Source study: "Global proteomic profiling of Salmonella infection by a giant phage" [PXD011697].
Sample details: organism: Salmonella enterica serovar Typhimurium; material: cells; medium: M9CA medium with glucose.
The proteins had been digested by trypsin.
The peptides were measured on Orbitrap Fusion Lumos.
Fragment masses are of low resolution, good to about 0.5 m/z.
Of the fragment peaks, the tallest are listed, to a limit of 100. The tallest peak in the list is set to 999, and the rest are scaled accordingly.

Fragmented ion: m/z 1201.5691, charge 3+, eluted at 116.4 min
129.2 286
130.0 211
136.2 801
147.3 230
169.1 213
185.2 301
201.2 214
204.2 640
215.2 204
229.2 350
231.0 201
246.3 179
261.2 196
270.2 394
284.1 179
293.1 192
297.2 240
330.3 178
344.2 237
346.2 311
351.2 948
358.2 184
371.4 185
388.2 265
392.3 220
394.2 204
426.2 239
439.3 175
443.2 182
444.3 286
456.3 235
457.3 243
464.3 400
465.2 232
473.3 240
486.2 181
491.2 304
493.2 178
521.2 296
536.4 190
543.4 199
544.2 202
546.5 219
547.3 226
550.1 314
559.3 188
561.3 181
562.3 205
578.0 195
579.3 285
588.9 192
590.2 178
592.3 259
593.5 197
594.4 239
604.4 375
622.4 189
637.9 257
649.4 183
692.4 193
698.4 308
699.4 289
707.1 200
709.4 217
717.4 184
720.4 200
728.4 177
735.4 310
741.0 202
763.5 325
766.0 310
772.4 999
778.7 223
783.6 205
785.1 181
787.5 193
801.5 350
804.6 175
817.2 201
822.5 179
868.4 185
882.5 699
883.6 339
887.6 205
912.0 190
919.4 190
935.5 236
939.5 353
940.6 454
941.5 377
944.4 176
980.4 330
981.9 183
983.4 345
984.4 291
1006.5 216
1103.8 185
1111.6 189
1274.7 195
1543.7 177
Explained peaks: {"136.2": "Y immonium", "147.3": "y1", "201.2": "a2", "204.2": "y2", "229.2": "b2", "351.2": "y3", "392.3": "b3", "464.3": "y4", "493.2": "a4", "521.2": "b4", "592.3": "y5", "622.4": "b5", "637.9": "y10^2+", "735.4": "b6", "772.4": "y13^2+", "801.5": "b14^2+", "868.4": "y7", "882.5": "b7", "883.6": "b7 13C", "935.5": "b8-H2O", "980.4": "b17^2+", "983.4": "y8", "1006.5": "b9-H2O", "1111.6": "y9", "1274.7": "y10", "1543.7": "y13"}
Proposed peptides:
* LDYETLM[+15.9949]AALLHDVIEDTPATYQDM[+15.9949]EQLFGK [99%]
Modified residues: oxidation on M7 and oxidation on M25
Formula: C159H244N36O55S2
Theoretical neutral mass: 3601.6844 Da
Bond coverage: 18 of 30
Precursor neutral mass: 3601.685 Da
Order taken from the database: L1-D2, A8-V14, I15-D17, P19-T21, M25-E26